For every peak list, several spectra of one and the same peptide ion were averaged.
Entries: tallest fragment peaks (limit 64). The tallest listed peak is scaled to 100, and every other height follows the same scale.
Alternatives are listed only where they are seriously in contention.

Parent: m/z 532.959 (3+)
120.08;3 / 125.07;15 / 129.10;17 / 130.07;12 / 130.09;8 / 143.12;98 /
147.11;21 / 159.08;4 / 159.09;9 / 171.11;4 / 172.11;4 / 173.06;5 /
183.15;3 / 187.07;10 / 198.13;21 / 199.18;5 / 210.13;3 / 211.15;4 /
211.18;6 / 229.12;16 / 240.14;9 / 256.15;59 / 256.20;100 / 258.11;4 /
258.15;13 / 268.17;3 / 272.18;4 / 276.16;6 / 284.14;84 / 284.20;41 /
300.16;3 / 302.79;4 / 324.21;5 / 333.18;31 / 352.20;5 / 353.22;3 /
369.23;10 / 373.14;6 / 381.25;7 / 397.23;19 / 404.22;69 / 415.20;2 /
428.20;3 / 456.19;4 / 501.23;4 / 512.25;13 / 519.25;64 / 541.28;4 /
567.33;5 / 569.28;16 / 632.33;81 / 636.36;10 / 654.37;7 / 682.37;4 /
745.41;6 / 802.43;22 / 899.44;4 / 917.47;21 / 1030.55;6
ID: (cam)-LLPWIDGLLDAGEK
Match probability: 99%
Modified residues: carbamidomethylation on the N-terminus | Cleavages seen: 13 of 13 | From protein: Fructose-bisphosphate aldolase class 2 (fbaA, P0AB71) | Taxon: Escherichia coli
Peaks accounted for:
- 129.10: y1-H2O
- 130.07: y2-NH3++
- 130.09: y1-NH3
- 143.12: a1
- 147.11: y1
- 159.08: internal DA-CO
- 159.09: immonium W
- 171.11: b1
- 173.06: internal DG
- 183.15: internal LP-CO
- 187.07: internal DA
- 211.15: internal LP
- 229.12: internal ID
- 256.15: internal PW-CO
- 256.20: a2
- 258.11: internal AGE
- 258.15: y2-H2O
- 276.16: y2
- 284.14: internal PW
- 284.20: b2
- 300.16: internal LDA
- 333.18: y3
- 373.14: internal DAGE
- 381.25: b3
- 397.23: internal LPW
- 404.22: y4
- 415.20: internal WID
- 501.23: y5-H2O
- 512.25: internal PWID
- 519.25: y5
- 567.33: b4
- 569.28: internal PWIDG
- 632.33: y6
- 682.37: internal PWIDGL
- 745.41: y7
- 802.43: y8
- 899.44: y9-H2O
- 917.47: y9
- 1030.55: y10

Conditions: Sample: Escherichia coli. Tandem mass spectra were obtained by HCD.